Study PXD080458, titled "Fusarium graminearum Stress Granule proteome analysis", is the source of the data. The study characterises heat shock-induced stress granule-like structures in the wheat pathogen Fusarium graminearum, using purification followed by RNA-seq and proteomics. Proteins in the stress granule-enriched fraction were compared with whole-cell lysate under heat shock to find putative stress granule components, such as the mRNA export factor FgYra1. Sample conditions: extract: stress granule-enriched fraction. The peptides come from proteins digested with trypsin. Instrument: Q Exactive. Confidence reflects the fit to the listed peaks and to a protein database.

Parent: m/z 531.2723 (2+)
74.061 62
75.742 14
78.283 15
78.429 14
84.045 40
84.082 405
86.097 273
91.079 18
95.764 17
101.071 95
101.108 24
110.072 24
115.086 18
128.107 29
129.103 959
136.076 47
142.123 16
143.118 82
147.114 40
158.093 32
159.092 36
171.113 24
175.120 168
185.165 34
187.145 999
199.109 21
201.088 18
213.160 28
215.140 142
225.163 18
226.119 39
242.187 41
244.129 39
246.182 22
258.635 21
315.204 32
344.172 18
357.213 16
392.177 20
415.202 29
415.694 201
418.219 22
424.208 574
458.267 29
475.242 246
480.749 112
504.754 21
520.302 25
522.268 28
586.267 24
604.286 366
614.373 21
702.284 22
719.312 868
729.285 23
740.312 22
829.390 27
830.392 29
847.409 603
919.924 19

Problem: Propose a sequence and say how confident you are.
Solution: TLKDEGGWR
Est. probability: 99%
Alternatives: none in contention

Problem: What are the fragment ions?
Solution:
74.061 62 a1
75.742 14 none
78.283 15 none
78.429 14 none
84.045 40 immonium E-H2O
84.082 405 immonium K-NH3
86.097 273 immonium L/I
91.079 18 none
95.764 17 none
101.071 95 none
101.108 24 immonium K
110.072 24 none
115.086 18 none
128.107 29 none
129.103 959 none
136.076 47 none
142.123 16 none
143.118 82 none
147.114 40 none
158.093 32 y1-NH3
159.092 36 immonium W
171.113 24 none
175.120 168 y1
185.165 34 none
187.145 999 a2
199.109 21 none
201.088 18 none
213.160 28 none
215.140 142 b2
225.163 18 none
226.119 39 none
242.187 41 int LK
244.129 39 int KD
246.182 22 none
258.635 21 none
315.204 32 none
344.172 18 y2-NH3
357.213 16 int LKD
392.177 20 none
415.202 29 y7-H2O++
415.694 201 y7-NH3++
418.219 22 y3
424.208 574 y7++
458.267 29 b4
475.242 246 y4
480.749 112 y8++
504.754 21 none
520.302 25 none
522.268 28 precursor-H2O++
586.267 24 none
604.286 366 y5
614.373 21 none
702.284 22 y6-NH3
719.312 868 y6
729.285 23 none
740.312 22 none
829.390 27 y7-H2O
830.392 29 none
847.409 603 y7
919.924 19 none

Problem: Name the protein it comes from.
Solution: Phosphoserine phosphatase (FUG_LOCUS511569, A0A2H3FYT3, Gibberella zeae), residues 144 to 152.

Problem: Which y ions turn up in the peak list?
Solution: y1, y3, y4, y5, y6, y7 and y8.

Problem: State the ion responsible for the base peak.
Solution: The signal at m/z 187.145 is annotated a2: the first 2 residues (TL), charge 1+, minus CO.

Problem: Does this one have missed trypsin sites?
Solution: Number missed: 1, directly after K3.